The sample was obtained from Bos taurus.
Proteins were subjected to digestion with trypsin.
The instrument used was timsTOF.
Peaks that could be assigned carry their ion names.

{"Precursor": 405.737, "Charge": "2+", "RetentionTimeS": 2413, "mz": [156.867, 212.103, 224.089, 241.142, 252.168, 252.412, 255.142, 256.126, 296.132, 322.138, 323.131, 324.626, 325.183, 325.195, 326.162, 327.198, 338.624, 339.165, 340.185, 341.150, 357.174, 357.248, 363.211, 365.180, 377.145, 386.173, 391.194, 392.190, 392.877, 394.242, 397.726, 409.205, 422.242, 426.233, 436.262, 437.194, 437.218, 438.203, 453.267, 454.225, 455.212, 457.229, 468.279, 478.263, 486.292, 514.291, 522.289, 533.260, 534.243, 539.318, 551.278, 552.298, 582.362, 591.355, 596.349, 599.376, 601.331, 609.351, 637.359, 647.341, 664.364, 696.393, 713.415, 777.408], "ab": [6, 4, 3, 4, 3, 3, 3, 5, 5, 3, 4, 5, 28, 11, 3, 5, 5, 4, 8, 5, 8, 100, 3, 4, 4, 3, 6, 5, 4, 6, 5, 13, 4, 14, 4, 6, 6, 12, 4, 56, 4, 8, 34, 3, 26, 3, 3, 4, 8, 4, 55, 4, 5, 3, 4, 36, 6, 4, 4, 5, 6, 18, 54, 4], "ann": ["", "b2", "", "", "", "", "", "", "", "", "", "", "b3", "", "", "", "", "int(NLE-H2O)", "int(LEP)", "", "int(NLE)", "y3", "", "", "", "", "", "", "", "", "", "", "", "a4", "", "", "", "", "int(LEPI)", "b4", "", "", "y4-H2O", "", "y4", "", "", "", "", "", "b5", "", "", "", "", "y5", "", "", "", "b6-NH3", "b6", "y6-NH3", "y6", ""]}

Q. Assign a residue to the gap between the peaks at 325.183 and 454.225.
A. The two peaks differ by 129.042; this matches glutamate (E), residue mass 129.043.

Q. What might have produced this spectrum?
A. PNLEPIK (0.99)

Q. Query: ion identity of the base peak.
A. m/z 357.248 is y3: the last 3 residues (PIK), charge 1+.

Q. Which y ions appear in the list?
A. y3, y4, y5 and y6.

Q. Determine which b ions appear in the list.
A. b2, b3, b4, b5 and b6.

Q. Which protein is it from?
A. GAGE domain-containing protein (LOC100848555, A0A3Q1MN52), residues 93 to 99.